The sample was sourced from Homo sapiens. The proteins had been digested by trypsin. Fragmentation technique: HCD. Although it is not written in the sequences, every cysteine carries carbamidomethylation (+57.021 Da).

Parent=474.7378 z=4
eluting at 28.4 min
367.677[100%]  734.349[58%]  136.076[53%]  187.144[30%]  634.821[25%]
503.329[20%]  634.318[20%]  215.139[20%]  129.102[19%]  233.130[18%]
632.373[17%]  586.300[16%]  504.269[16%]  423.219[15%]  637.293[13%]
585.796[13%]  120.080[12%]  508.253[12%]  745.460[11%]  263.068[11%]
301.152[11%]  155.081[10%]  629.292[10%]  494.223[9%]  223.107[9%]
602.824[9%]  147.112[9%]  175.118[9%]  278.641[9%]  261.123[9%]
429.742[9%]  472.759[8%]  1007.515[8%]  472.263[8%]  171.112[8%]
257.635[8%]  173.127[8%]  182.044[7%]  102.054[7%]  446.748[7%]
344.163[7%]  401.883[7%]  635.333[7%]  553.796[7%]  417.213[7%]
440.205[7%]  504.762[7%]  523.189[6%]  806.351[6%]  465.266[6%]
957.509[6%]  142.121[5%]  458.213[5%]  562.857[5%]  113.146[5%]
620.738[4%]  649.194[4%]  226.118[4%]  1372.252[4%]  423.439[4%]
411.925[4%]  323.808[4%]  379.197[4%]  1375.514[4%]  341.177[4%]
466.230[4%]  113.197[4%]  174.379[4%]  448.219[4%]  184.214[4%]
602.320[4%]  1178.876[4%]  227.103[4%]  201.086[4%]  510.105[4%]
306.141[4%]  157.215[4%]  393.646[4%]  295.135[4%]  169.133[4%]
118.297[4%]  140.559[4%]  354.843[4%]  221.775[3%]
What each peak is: {"y1": 147.112, "y4": 503.329, "y5": 632.373, "y6": 745.460, "y7++": 446.748, "y8": 1007.515, "y8++": 504.269, "y9++": 585.796, "y10++": 634.318, "y10+++": 423.219, "b3": 379.197, "b5": 629.292, "y1-H2O": 129.102, "y8-CH4SO++": 472.263, "y9-CH4SO++": 553.796, "y10-CH4SO++": 602.320, "b5-H2O++": 306.141, "KSYS internal": 466.230, "PYDM[Oxidation] internal": 523.189, "Imm-E": 102.054, "Imm-Y": 136.076, "y9++ M+1": 586.300, "y10++ M+1": 634.821}
Best hit: YKSYSPYDM[Oxidation]LESIRK
Estimated probability: 0.98
PTMs: oxidation on M9
Formula: C85H130N20O27S
Precursor mass error: +4.5 ppm
Cleavages seen: 9 of 14
Observed mass: 1894.922 Da
Residues the ladder does not order: Y1-S3, Y4-S5, S12-R14